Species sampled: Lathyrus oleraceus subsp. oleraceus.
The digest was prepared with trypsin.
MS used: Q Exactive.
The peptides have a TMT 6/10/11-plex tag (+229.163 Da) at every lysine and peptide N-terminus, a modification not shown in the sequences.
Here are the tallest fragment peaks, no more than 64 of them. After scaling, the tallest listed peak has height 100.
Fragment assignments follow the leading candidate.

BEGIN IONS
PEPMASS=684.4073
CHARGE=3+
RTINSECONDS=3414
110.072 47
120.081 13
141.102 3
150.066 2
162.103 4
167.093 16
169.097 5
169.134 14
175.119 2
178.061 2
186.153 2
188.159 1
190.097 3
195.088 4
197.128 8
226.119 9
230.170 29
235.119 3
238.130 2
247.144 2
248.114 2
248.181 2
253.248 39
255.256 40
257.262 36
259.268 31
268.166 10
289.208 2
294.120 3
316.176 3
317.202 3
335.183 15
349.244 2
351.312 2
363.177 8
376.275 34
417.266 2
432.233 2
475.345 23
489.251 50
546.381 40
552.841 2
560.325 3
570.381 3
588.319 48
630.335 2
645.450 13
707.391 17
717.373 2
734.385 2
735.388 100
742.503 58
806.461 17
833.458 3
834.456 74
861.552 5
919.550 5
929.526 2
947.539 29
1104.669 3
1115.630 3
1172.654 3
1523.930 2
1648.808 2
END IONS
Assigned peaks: 376.275 [y1 +K] | 475.345 [y2 +V] | 546.381 [y3 +A] | 645.450 [y4 +V] | 742.503 [y5 +P] | 1104.669 [y9] | 552.841 [y9²⁺] | 317.202 [b1 +S] | 489.251 [b3 +GD] | 588.319 [b4 +V] | 735.388 [b5 +F] | 834.456 [b6 +V] | 947.539 [b7 +I] | 1115.630 [b9 +PA] | 1172.654 [b10 +G] | 919.550 [y7-NH3] | 717.373 [b5-H2O] | 929.526 [b7-H2O] | 289.208 [a1] | 560.325 [a4] | 707.391 [a5] | 806.461 [a6] | 141.102 [int PA-CO] | 167.093 [int GH-CO] | 169.097 [int PA] | 169.134 [int PV-CO] | 195.088 [int GH] | 197.128 [int PV] | 226.119 [int PAG] | 235.119 [int HP] | 247.144 [int VF] | 268.166 [int PVA] | 363.177 [int PAGH] | 110.072 [H immonium] | 120.081 [F immonium] | 230.170 [intact tag]
Likeliest peptide: SGDVFVIPAGHPVAVK
ID confidence: 99%
Calculated monoisotopic mass: 2050.1981 Da; Precursor error: +1.0 ppm; Matched intensity: 77%; Neutral mass: 2050.200 Da; Specificity: one end was not made by the enzyme; Order not shown by the fragments: G2-D3, P8-A9